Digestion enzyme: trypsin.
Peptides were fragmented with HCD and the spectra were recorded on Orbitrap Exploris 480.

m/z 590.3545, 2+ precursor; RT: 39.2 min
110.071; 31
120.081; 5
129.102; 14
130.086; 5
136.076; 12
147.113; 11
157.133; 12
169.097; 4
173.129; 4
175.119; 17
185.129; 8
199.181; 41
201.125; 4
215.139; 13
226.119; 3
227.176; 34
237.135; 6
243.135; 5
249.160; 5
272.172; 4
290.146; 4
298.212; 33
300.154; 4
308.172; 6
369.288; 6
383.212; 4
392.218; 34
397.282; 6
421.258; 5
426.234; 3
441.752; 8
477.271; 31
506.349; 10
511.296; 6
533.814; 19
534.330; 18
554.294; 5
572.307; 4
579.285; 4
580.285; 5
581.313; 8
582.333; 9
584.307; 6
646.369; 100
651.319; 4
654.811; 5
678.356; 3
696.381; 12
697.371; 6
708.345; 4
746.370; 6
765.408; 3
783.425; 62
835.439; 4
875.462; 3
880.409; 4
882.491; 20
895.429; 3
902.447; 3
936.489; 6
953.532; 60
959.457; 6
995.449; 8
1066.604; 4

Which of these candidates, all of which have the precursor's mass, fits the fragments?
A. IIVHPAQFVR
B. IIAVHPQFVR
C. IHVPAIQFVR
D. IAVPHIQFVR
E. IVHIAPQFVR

It is B, IIAVHPQFVR.

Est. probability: 0.99
Marked peaks:
m/z 646.369: y5
m/z 783.425: y6
m/z 953.532: y8
m/z 199.181: a2
m/z 392.218: y6(2+)
m/z 227.176: b2
m/z 298.212: b3
m/z 477.271: y8(2+)
m/z 110.071: imm. H
m/z 882.491: y7
m/z 533.814: y9(2+)
m/z 175.119: y1
m/z 157.133: internal-IA-28
m/z 185.129: internal-IA
m/z 441.752: y7(2+)
m/z 308.172: internal-AVH
m/z 397.282: b4
m/z 369.288: a4
m/z 237.135: internal-VH
m/z 421.258: y3
m/z 120.081: imm. F
m/z 1066.604: y9
m/z 226.119: internal-PQ